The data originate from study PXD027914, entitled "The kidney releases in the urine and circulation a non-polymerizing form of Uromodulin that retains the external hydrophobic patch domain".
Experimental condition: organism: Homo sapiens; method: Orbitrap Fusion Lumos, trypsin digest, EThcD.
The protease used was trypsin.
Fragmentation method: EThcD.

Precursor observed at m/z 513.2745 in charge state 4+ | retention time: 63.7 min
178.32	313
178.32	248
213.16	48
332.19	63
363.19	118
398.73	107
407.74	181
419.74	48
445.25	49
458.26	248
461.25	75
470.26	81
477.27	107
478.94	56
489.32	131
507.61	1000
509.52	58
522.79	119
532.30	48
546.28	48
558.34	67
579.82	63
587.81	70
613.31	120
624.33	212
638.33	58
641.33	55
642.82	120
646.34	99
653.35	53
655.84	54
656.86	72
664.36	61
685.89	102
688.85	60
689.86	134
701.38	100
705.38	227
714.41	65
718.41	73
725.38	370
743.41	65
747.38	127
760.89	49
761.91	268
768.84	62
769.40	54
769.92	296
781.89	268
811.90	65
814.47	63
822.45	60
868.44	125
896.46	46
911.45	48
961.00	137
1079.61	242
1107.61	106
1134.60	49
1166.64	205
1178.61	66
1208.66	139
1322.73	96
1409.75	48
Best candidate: LVMKEGTTVSDSLDELKGK
Confidence: secure
Mods: none | Chemical formula: C87H152N22O32S | Calculated mass: 2049.0664 Da | Bond coverage: 14 of 18 | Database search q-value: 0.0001 | Measured neutral mass: 2049.069 Da | Stretches of unproven order: L1-V2, M3-K4, S12-L13, K17-G18
Assigned peaks: [(213.16, "b2"), (445.25, "y8++"), (489.32, "c4"), (532.30, "c10++"), (546.28, "y10++"), (558.34, "z5"), (587.81, "z11++"), (613.31, "y17+++"), (638.33, "z12++"), (641.33, "b6-NH3"), (646.34, "y12++"), (688.85, "z13++"), (689.86, "c13++"), (725.38, "y14++"), (747.38, "c14++"), (781.89, "z15++"), (811.90, "c15++"), (868.44, "c16++"), (911.45, "z17++"), (961.00, "c18++"), (1178.61, "c11")]